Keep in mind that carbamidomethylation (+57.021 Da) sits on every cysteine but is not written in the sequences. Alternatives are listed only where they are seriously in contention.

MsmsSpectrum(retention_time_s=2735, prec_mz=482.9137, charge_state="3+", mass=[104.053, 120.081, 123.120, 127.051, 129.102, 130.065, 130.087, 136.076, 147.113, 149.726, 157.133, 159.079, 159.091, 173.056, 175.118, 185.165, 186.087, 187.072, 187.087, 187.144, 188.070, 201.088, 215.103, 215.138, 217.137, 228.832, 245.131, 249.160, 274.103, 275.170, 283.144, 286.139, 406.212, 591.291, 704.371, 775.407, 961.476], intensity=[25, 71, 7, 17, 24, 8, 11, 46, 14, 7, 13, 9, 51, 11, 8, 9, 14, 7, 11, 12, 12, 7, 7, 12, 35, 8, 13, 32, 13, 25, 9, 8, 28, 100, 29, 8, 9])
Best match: GDTLVDAAIGQMGAK
Match probability: 99%
Alternative assignments: none in contention
Formula: C60H103N17O22S; Calculated monoisotopic mass: 1445.7184 Da; Error: +0.6 ppm; Cleavages seen: 9 of 14; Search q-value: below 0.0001; From protein: ATP synthase subunit b (atpF, Q9AB66); Location: 153-167; Taxon: Caulobacter vibrioides
Marked peaks: y_1 +K (147.113), y_3 +GA (275.170), y_4 +M (406.212), y_6 +GQ (591.291), y_7 +I (704.371), y_8 +A (775.407), y_10 +DA (961.476), b_2 +GD (173.056), b_3 +T (274.103), y_1-H2O (129.102), y_1-NH3 (130.087), internal-VDA (286.139), M immonium (104.053)

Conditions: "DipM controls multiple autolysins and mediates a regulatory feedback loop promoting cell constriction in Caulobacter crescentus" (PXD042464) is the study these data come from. Sample organism: Caulobacter vibrioides. Sample details: strain: NA1000 derivative; material: cells; extract: anti-FLAG co-immunoprecipitation after formaldehyde crosslinking. Enzyme used for proteolysis: trypsin. Acquisition details: instrument Q Exactive Plus, fragmentation HCD.